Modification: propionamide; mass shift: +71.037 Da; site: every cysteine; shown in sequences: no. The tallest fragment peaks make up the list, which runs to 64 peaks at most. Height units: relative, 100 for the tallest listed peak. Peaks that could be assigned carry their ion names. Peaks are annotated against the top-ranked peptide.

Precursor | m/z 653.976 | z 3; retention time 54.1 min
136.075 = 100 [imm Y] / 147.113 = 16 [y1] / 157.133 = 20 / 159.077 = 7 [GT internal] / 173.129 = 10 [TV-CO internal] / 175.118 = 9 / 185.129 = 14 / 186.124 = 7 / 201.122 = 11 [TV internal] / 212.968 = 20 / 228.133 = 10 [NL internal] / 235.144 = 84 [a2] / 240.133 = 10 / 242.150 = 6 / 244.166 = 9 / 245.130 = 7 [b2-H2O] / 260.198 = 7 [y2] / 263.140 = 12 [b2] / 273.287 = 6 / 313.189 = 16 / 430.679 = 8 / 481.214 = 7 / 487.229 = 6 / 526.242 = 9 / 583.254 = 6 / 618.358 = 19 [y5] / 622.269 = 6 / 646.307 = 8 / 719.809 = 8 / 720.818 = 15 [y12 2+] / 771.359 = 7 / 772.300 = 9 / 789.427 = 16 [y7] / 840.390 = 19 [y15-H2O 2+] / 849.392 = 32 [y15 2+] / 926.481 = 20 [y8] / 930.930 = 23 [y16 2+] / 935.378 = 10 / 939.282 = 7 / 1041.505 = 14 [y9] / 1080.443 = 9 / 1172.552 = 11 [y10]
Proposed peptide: VYGTVMHMN(deam)HGNPFNLK (0.98)
Chemical formula: C87H130N24O24S2
Calculated mass: 1958.9131 Da
Share of listed intensity explained: 66%
Bonds covered: 10 of 16
Order taken from the database: G3-V5, M6-H7, G11-N12, P13-N15

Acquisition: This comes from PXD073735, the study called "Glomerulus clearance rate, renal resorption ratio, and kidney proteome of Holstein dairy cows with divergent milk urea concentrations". The sample analysed here came from Bos taurus. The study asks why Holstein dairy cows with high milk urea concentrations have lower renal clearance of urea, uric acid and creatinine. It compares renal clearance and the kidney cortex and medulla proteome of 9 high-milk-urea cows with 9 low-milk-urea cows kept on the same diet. The sample: strain: German Holstein; material: kidney cortex and medulla; medium: total mixed ration, 15% crude protein. Proteolytic enzyme: trypsin. Acquisition was done on Q Exactive HF.